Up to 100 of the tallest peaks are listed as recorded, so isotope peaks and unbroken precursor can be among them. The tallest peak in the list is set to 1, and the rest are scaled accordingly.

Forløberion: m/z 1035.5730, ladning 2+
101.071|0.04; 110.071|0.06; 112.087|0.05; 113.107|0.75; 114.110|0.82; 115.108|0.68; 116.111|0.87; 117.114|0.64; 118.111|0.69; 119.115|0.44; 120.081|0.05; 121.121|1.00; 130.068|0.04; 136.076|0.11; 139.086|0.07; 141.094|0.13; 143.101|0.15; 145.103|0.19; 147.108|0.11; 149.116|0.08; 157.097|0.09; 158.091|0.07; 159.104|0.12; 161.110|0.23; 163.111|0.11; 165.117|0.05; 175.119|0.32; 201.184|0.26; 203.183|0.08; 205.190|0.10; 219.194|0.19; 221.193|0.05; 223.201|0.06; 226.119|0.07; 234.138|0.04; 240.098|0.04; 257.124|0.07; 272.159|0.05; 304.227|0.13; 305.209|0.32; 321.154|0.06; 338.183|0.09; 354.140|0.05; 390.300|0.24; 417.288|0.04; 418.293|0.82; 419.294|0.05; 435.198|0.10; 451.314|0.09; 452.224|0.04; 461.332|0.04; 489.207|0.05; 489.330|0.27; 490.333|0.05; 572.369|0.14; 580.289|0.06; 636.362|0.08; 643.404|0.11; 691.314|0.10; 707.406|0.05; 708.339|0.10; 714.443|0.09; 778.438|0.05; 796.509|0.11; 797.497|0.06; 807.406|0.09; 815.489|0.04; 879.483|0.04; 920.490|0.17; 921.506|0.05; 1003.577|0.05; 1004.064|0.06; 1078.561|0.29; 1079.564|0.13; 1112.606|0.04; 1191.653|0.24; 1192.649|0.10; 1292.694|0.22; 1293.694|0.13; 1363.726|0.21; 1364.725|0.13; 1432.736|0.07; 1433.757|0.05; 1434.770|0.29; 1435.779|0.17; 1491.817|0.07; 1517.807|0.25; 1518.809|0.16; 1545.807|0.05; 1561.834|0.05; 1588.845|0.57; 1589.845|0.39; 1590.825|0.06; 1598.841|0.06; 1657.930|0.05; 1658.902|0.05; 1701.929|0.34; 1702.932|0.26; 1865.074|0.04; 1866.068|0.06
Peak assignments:
* 175.119 = y1
* 338.183 = y2
* 452.224 = y3
* 580.289 = y4
* 708.339 = y5
* 807.406 = y6
* 920.490 = y7
* 1078.561 = y9
* 1191.653 = y10
* 1292.694 = y11
* 1363.726 = y12
* 1434.770 = y13
* 418.293 = b1
* 489.330 = b2
* 636.362 = b3
* 707.406 = b4
* 778.438 = b5
* 879.483 = b6
* 158.091 = y1-NH3
* 321.154 = y2-NH3
* 435.198 = y3-NH3
* 691.314 = y5-NH3
* 1517.807 = y14-CH4SO
* 1588.845 = y15-CH4SO
* 572.369 = b3-CH4SO
* 643.404 = b4-CH4SO
* 714.443 = b5-CH4SO
* 815.489 = b6-CH4SO
* 390.300 = a1
* 461.332 = a2
* 272.159 = int TLG
* 101.071 = Q immonium
* 112.087 = R-NH3 immonium
* 136.076 = Y immonium
* 305.209 = tag ion
* 113.107 = reporter
* 114.110 = reporter
* 115.108 = reporter
* 116.111 = reporter
* 117.114 = reporter
* 118.111 = reporter
* 119.115 = reporter
* 121.121 = reporter
* 419.294 = b1 isotope
* 490.333 = b2 isotope
* 1079.564 = y9 isotope
* 1192.649 = y10 isotope
* 1293.694 = y11 isotope
* 1364.725 = y12 isotope
* 1435.779 = y13 isotope
* 1518.809 = y14-CH4SO isotope
* 1589.845 = y15-CH4SO isotope
ID: [iTRAQ8plex]-IAM[Oxidation]AATLGTLVQQNYR
Probability: 99%
Error: +3.3 ppm
Explained intensity: 75%
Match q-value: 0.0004
Organism: Phaeodactylum tricornutum
Measured neutral mass: 2069.131 Da
Residues the ladder does not order: G8-T9

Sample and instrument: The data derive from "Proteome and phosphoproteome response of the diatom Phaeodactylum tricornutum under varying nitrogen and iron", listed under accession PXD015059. Organism of origin: Phaeodactylum tricornutum. Sample details: material: cells. Digestion enzyme: trypsin. Source instrument: LTQ Orbitrap Velos.